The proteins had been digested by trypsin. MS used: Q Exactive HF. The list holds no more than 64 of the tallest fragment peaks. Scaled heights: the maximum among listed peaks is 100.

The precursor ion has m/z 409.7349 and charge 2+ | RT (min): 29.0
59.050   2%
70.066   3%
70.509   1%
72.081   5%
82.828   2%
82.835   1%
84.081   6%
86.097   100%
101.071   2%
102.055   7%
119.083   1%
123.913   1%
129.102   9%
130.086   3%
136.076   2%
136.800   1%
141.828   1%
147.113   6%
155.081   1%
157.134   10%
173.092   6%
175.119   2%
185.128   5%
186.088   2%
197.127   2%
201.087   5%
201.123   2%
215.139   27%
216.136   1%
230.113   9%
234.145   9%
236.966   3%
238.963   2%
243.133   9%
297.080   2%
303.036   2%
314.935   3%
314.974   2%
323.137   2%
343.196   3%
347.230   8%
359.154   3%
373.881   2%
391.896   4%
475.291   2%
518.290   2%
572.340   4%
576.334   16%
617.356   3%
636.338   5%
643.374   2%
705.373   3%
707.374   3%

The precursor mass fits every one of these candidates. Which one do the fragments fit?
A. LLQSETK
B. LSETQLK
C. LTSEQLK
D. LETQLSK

D

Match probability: 99%
Matched peaks: 147.113: y1 | 234.145: y2 | 347.230: y3 | 475.291: y4 | 576.334: y5 | 705.373: y6 | 243.133: b2 | 129.102: y1-H2O | 130.086: y1-NH3 | 216.136: y2-H2O | 215.139: a2 | 201.123: int LS | 230.113: int TQ | 343.196: int TQL | 359.154: int ETQ | 84.081: imm. K-NH3 | 86.097: imm. L/I | 101.071: imm. Q | 102.055: imm. E